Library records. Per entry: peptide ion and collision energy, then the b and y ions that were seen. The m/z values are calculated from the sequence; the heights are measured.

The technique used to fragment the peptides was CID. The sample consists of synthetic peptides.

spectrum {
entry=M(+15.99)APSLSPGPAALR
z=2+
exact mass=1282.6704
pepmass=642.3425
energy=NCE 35
mz RA annotation
219.080 50 b2
288.203 27 y2
316.133 8 b3
341.206 4 y7(2+)
359.240 18 y3
403.165 13 b4
430.277 3 y4
441.264 3 y9(2+)
516.249 128 b5
527.330 23 y5
533.306 999 y11(2+)
568.825 14 y12(2+)
584.352 23 y6
603.281 232 b6
681.404 500 y7
700.333 8 b7
757.355 11 b8
768.436 352 y8
854.408 5 b9
881.520 38 y9
925.445 14 b10
968.552 31 y10
996.482 24 b11
1065.605 303 y11
1109.566 26 b12
1136.642 15 y12
}

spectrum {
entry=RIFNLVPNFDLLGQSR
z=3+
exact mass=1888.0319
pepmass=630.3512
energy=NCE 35
mz RA annotation
209.134 1 b3(2+)
224.119 1 y4(2+)
262.151 54 y2
266.156 4 b4(2+)
270.192 2 b2
280.661 1 y5(2+)
322.698 35 b5(2+)
337.203 11 y6(2+)
372.232 242 b6(2+)
390.210 74 y3
394.717 11 y7(2+)
417.261 6 b3
420.758 7 b7(2+)
447.231 541 y4
468.251 12 y8(2+)
477.780 8 b8(2+)
525.272 4 y9(2+)
531.304 83 b4
551.314 53 b9(2+)
560.315 173 y5
573.799 999 y10(2+)
608.827 54 b10(2+)
623.333 27 y11(2+)
644.388 329 b5
665.369 200 b11(2+)
673.399 55 y6
679.875 3 y12(2+)
721.911 833 b12(2+)
736.896 4 y13(2+)
743.456 859 b6
750.422 137 b13(2+)
788.426 65 y7
810.431 8 y14(2+)
814.451 186 b14(2+)
840.509 4 b7
857.967 90 b15(2+)
935.495 17 y8
954.552 11 b8
1049.537 10 y9
1101.620 4 b9
1146.590 304 y10
1216.647 18 b10
1245.659 2 y11
1329.731 6 b11
1499.837 1 b13
}

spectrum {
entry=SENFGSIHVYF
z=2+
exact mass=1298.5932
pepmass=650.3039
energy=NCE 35
mz RA annotation
217.082 144 b2
329.150 211 y2
331.125 134 b3
383.200 5 y6(2+)
428.218 47 y3
436.698 10 b8(2+)
478.193 261 b4
485.245 521 y8(2+)
486.233 40 b9(2+)
535.215 91 b5
542.267 206 y9(2+)
565.277 291 y4
567.764 999 b10(2+)
606.788 34 y10(2+)
622.247 274 b6
678.361 126 y5
735.331 60 b7
765.393 194 y6
822.414 678 y7
872.390 112 b8
969.483 245 y8
971.458 364 b9
1083.526 387 y9
1134.521 334 b10
}

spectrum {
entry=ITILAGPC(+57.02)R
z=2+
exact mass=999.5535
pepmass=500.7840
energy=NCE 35
mz RA annotation
175.119 17 y1
215.139 70 b2
245.116 1 y4(2+)
280.634 1 y5(2+)
328.223 107 b3
335.150 3 y2
337.176 4 y6(2+)
393.718 178 y7(2+)
432.202 218 y3
441.307 225 b4
444.242 22 y8(2+)
489.224 999 y4
512.344 218 b5
560.261 569 y5
569.366 119 b6
666.419 5 b7
673.345 268 y6
786.429 263 y7
826.449 33 b8
887.477 20 y8
}

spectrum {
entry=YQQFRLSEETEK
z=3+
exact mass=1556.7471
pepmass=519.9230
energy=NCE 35
mz RA annotation
147.113 11 y1
189.105 3 y3(2+)
276.155 91 y2
292.129 190 b2
318.148 5 y5(2+)
362.182 48 b5(2+)
377.203 28 y3
418.724 49 b6(2+)
420.188 47 b3
462.240 47 b7(2+)
496.256 50 y8(2+)
506.246 50 y4
526.762 5 b8(2+)
567.256 10 b4
569.791 170 y9(2+)
591.283 20 b9(2+)
633.820 999 y10(2+)
635.288 123 y5
641.807 21 b10(2+)
697.849 265 y11(2+)
722.320 59 y6
723.357 28 b5
835.404 29 y7
836.441 18 b6
923.473 3 b7
991.505 1 y8
1052.516 3 b8
1138.574 2 y9
}

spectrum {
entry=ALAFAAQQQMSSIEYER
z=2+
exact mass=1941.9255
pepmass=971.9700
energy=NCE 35
mz RA annotation
304.162 79 y2
403.234 57 b4
467.225 505 y3
474.271 185 b5
545.308 138 b6
596.267 999 y4
635.790 21 y10(2+)
673.367 210 b7
709.352 332 y5
796.384 461 y6
801.425 305 b8
844.391 347 y14(2+)
879.909 126 y15(2+)
883.416 872 y7
929.484 355 b9
936.451 48 y16(2+)
1014.456 531 y8
1060.524 545 b10
1142.515 694 y9
1147.556 327 b11
1234.589 122 b12
1270.573 568 y10
1347.673 272 b13
1398.632 307 y11
1469.669 473 y12
1476.715 347 b14
1540.706 187 y13
1639.778 163 b15
1687.774 15 y14
1758.812 5 y15
1768.821 109 b16
}

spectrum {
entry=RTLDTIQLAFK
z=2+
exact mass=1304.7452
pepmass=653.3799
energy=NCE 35
mz RA annotation
258.156 9 b2
294.161 345 b5(2+)
294.181 345 y2
350.703 61 b6(2+)
360.226 2 y6(2+)
365.218 205 y3
371.240 36 b3
410.750 1 y7(2+)
414.732 118 b7(2+)
468.263 13 y8(2+)
471.274 215 b8(2+)
478.302 168 y4
486.267 749 b4
506.793 90 b9(2+)
580.327 12 b10(2+)
587.315 140 b5
606.361 70 y5
700.399 188 b6
719.445 25 y6
820.493 607 y7
828.457 608 b7
935.520 43 y8
941.541 329 b8
1012.579 999 b9
1048.604 15 y9
1149.651 67 y10
1159.647 413 b10
}

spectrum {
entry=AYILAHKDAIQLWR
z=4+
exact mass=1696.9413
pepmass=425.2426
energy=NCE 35
mz RA annotation
175.119 6 y1
181.103 1 y2(2+)
235.108 67 b2
237.645 9 y3(2+)
266.494 1 b7(3+)
301.674 9 y4(2+)
328.515 1 b9(3+)
335.190 2 b6(2+)
348.192 6 b3
358.216 2 y5(2+)
361.198 49 y2
366.210 19 b10(3+)
389.552 5 y9(3+)
408.896 123 b11(3+)
413.232 17 y10(3+)
446.591 14 b12(3+)
450.926 48 y11(3+)
451.248 48 y7(2+)
456.751 1 b8(2+)
461.276 3 b4
474.282 89 y3
488.621 999 y12(3+)
492.269 3 b9(2+)
508.617 7 b13(3+)
515.296 6 y8(2+)
532.313 2 b5
542.975 185 y13(3+)
548.811 18 b10(2+)
583.825 7 y9(2+)
602.341 20 y4
612.840 57 b11(2+)
619.344 33 y10(2+)
669.372 6 b6
669.382 6 b12(2+)
675.886 12 y11(2+)
715.425 1 y5
732.428 1 y12(2+)
762.422 1 b13(2+)
786.462 1 y6
797.467 1 b7
901.489 1 y7
983.531 1 b9
1029.584 1 y8
1096.615 1 b10
}

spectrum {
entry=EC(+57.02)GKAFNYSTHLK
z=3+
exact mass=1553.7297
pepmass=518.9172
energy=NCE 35
mz RA annotation
147.113 13 y1
199.132 2 y3(2+)
238.102 20 b4(2+)
249.655 12 y4(2+)
260.197 94 y2
290.081 30 b2
293.171 116 y5(2+)
347.102 12 b3
347.155 12 b6(2+)
374.703 260 y6(2+)
397.256 69 y3
404.176 10 b7(2+)
431.725 228 y7(2+)
475.197 17 b4
485.708 23 b8(2+)
498.303 353 y4
505.259 84 y8(2+)
529.224 26 b9(2+)
540.777 163 y9(2+)
546.234 4 b5
585.336 999 y5
604.825 79 y10(2+)
633.336 868 y11(2+)
648.277 45 b11(2+)
693.302 19 b6
704.819 80 b12(2+)
713.351 44 y12(2+)
748.399 386 y6
807.345 7 b7
862.442 88 y7
970.409 4 b8
1057.441 2 b9
1080.547 3 y9
1158.488 1 b10
}

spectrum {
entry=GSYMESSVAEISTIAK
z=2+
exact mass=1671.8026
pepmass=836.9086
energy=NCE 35
mz RA annotation
308.124 47 b3
331.234 89 y3
432.282 597 y4
439.165 77 b4
466.277 69 y9(2+)
519.314 999 y5
553.309 12 y11(2+)
568.207 152 b5
617.830 19 y12(2+)
632.398 671 y6
655.239 157 b6
683.350 58 y13(2+)
742.271 159 b7
761.440 821 y7
764.882 129 y14(2+)
808.398 133 y15(2+)
832.477 19 y8
841.340 31 b8
912.377 221 b9
931.546 579 y9
1018.578 535 y10
1041.419 250 b10
1105.610 917 y11
1154.503 480 b11
1234.652 500 y12
1241.535 499 b12
1342.583 48 b13
1365.693 95 y13
1455.667 96 b14
1526.704 108 b15
1528.756 9 y14
}

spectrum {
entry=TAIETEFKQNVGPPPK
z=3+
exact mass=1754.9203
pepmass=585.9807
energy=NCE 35
mz RA annotation
173.092 21 b2
219.639 1 y4(2+)
244.166 7 y2
248.150 1 y5(2+)
286.176 28 b3
341.218 15 y3
354.706 7 y7(2+)
415.219 22 b4
418.735 9 y8(2+)
438.271 28 y4
460.740 8 b8(2+)
482.782 14 y9(2+)
495.293 112 y5
516.266 24 b5
524.769 18 b9(2+)
556.317 76 y10(2+)
594.361 12 y6
620.838 42 y11(2+)
631.325 85 b11(2+)
645.309 14 b6
659.836 12 b12(2+)
671.362 190 y12(2+)
708.362 43 b13(2+)
708.404 43 y7
735.883 400 y13(2+)
756.888 9 b14(2+)
792.425 999 y14(2+)
805.415 12 b15(2+)
827.944 29 y15(2+)
836.462 13 y8
920.472 9 b8
964.557 1 y9
1048.531 6 b9
1111.626 1 y10
1162.574 5 b10
1261.642 1 b11
1318.664 1 b12
}